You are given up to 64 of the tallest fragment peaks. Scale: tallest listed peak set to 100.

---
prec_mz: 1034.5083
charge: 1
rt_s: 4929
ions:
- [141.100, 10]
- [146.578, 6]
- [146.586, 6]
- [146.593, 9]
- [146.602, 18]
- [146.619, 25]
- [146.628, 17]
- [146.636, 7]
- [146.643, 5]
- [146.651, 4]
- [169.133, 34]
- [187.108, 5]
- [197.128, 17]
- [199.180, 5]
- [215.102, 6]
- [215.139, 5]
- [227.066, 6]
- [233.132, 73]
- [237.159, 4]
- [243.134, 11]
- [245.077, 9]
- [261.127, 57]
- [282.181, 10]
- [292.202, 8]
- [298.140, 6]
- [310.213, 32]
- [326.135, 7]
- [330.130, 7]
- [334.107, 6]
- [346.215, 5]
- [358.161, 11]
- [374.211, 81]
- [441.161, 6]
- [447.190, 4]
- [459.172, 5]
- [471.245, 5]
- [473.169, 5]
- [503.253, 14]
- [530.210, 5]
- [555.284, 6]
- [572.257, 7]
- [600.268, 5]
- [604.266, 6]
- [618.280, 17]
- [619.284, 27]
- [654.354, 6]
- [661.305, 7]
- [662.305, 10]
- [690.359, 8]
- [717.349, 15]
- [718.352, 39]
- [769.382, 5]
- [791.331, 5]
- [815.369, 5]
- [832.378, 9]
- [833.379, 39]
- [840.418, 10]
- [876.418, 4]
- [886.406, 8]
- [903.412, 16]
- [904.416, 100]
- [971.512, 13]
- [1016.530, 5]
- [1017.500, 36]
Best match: M[+15.9949]LIEDVDAL
Posterior probability: 0.99
Chemical formula: C44H75N9O17S | Mass error: +0.8 ppm | Intensity explained: 39% | Cleavages seen: 7 of 8 | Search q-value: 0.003 | From protein: RNA-binding protein 27 (RBM27, Q9P2N5) | Species: Homo sapiens | Precursor neutral mass: 1033.501 Da | Order not fixed by the main ion series: M1-L2
Fragment matches:
- 197.128: b2-CH4SO
- 233.132: a2
- 261.127: b2
- 310.213: b3-CH4SO
- 330.130: int DVD
- 346.215: a3
- 358.161: int IED
- 374.211: b3
- 459.172: int EDVD
- 471.245: int LIED
- 503.253: b4
- 600.268: b5-H2O
- 618.280: b5
- 661.305: y6
- 717.349: b6
- 832.378: b7
- 903.412: b8

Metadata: Sample organism: Homo sapiens. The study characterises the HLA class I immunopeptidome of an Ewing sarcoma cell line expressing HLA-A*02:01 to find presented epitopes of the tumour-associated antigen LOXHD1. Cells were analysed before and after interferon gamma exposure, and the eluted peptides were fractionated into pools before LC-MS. Recorded for this sample: run type: fraction series; strain: SK-N-MC expressing HLA-A*02:01; material: cells; health: Ewing sarcoma; treatment: untreated; extract: HLA class I peptides (bb7.2 immunoprecipitation); fraction: 8. Prep note: protease digestion skipped. The spectra were recorded on Orbitrap Fusion.